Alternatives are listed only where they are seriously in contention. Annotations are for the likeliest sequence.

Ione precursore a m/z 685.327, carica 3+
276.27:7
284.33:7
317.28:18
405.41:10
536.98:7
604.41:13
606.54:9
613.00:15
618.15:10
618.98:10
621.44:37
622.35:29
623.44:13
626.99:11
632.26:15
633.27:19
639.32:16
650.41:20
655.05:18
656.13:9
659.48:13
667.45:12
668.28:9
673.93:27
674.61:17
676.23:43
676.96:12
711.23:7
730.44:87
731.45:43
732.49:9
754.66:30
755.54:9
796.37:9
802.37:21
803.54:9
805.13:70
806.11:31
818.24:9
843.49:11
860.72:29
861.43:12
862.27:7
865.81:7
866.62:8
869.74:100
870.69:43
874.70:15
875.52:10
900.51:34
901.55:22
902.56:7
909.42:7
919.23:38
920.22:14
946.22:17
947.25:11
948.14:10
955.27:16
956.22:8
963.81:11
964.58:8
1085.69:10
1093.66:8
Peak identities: 802.37 (y6), 711.23 (y11²⁺), 754.66 (y12²⁺ +S), 805.13 (y13²⁺ +T), 536.98 (y13³⁺), 869.74 (y14²⁺ +E), 919.23 (y15²⁺ +V), 632.26 (y16³⁺ +G), 317.28 (b3 +C[Carbamidomethyl]GV), 626.99 (b11²⁺), 818.24 (b14²⁺ +PVW), 874.70 (b15²⁺ +L), 803.54 (y6+i)
Putative peptide: C[Carbamidomethyl]GVETSNNRPHPVWLC[Carbamidomethyl]K, 0.99
PTMs: carbamidomethylation on C1 and carbamidomethylation on C16 | Formula: C87H136N28O26S2 | Monoisotopic mass: 2052.9622 Da | Intensity explained: 29% | Protein: Rabphilin-3A (Rph3a, P47708) | Position in protein: 122-138 | Taxon: Mus musculus | Observed mass: 2052.959 Da

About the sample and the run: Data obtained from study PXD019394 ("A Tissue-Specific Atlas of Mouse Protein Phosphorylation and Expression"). Source organism: Mus musculus. Recorded for this sample: run type: fraction series; material: brain; extract: whole proteome, in-gel tryptic digest; fraction: 6. The protease used was trypsin. MS instrument: LTQ Orbitrap | fragmentation: CID. Fragment masses are of low resolution, good to about 0.5 m/z.